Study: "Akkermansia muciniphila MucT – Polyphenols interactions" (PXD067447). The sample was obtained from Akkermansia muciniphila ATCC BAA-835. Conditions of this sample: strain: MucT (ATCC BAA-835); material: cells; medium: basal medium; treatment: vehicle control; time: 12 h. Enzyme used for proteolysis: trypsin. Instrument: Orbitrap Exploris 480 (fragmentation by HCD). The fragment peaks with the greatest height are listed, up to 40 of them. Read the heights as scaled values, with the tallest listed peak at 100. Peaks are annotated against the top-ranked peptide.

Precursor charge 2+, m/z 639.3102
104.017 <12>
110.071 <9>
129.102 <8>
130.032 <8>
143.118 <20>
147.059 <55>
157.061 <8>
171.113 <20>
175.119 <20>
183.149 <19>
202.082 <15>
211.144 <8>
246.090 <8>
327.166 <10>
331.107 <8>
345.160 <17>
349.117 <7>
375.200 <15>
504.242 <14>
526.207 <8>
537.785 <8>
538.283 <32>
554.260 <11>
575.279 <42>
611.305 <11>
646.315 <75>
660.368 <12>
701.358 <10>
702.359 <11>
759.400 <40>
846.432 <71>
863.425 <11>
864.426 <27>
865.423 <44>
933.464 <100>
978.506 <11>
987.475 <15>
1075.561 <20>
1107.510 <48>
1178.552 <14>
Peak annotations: 175.12 is y(1); 375.20 is y(3); 504.24 is y(4); 575.28 is y(5); 646.32 is y(6); 759.40 is y(7); 846.43 is y(8); 933.46 is y(9); 1107.51 is y(10); 554.26 is y(10)++; 1178.55 is y(11); 171.11 is b(2); 345.16 is b(3); 143.12 is a(2); 246.09 is int. AC(pam); 331.11 is int. C(pam)SS-H2O; 349.12 is int. C(pam)SS
Best hit: VAC(pam)SSLAAEAER (0.90)
Precursor error: -1.8 ppm
Matched intensity: 59%
From protein: Metal dependent phosphohydrolase (Amuc_0937, B2UQN4)
Position in protein: 247-258
Protein's organism: Akkermansia muciniphila
Measured neutral mass: 1276.606 Da